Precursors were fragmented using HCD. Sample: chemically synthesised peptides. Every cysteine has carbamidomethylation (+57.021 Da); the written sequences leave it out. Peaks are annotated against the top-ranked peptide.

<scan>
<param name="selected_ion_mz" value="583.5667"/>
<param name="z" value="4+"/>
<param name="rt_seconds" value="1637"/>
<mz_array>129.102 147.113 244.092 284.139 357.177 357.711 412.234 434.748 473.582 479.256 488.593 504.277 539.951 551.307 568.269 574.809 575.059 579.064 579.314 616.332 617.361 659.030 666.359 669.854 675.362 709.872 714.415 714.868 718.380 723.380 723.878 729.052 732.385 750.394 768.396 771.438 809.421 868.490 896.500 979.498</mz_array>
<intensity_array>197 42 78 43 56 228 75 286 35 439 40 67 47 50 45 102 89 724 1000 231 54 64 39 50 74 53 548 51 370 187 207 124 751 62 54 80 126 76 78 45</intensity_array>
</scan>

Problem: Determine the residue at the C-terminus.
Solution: Lysine, symbol K.

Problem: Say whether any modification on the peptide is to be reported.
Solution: None.

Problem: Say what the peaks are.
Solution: {"y1": 147.113, "y4": 504.277, "y5": 617.361, "y6": 714.415, "y6++": 357.711, "y7": 771.438, "y8": 868.490, "y8++": 434.748, "y13++": 669.854, "y14++": 718.380, "y14+++": 479.256, "y17+++": 616.332, "y18+++": 659.030, "y20++++": 551.307, "b2": 244.092, "b3": 357.177, "b6": 768.396, "b7": 896.500, "b12++": 675.362, "b13++": 732.385, "b13+++": 488.593, "b15++": 809.421, "b15+++": 539.951, "b20+++": 729.052, "y1-H2O": 129.102, "y14-NH3++": 709.872, "b6-H2O": 750.394, "b12-H2O++": 666.359, "b13-H2O++": 723.380, "b13-NH3++": 723.878, "precursor-H2O++++": 579.064, "precursor-NH3++++": 579.314, "internal-PW": 284.139, "internal-KPW": 412.234, "internal-PGVEAN": 568.269}

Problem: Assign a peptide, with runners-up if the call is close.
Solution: ENLKPWKPGVEANPGPLNKDK
Probability: 99%